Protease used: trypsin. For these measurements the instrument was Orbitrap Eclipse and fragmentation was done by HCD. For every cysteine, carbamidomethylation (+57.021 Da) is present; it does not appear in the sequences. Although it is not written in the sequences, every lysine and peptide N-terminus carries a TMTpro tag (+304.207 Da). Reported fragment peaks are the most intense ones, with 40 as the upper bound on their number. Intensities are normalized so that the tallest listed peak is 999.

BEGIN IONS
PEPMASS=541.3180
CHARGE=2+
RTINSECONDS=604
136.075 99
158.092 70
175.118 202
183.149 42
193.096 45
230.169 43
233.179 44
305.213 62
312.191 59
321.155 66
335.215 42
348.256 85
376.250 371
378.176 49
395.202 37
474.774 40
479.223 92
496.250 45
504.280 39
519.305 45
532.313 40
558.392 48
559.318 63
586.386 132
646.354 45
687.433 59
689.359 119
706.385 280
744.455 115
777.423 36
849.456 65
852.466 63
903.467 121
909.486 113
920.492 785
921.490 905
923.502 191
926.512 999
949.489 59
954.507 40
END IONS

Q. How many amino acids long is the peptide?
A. Its length is 7 residues.

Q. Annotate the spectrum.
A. 175.118 is y1 | 395.202 is y3 | 496.250 is y4 | 706.385 is y6 | 376.250 is b1 | 586.386 is b3 | 687.433 is b4 | 744.455 is b5 | 158.092 is y1-NH3 | 321.155 is y2-NH3 | 378.176 is y3-NH3 | 479.223 is y4-NH3 | 689.359 is y6-NH3 | 348.256 is a1 | 558.392 is a3 | 532.313 is precursor-H2O^2 | 312.191 is int. PIT | 136.075 is imm Y | 305.213 is cleaved tag

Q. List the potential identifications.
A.
1. APITGYR - 99%

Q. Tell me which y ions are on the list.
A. y1, y3, y4 and y6.

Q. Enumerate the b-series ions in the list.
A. b1, b3, b4 and b5.

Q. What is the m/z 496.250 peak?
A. m/z 496.250 is assigned as y4, that is, the last 4 residues (TGYR), charge 1+.

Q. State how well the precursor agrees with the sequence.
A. Computed m/z 541.3199, giving -3.5 ppm error.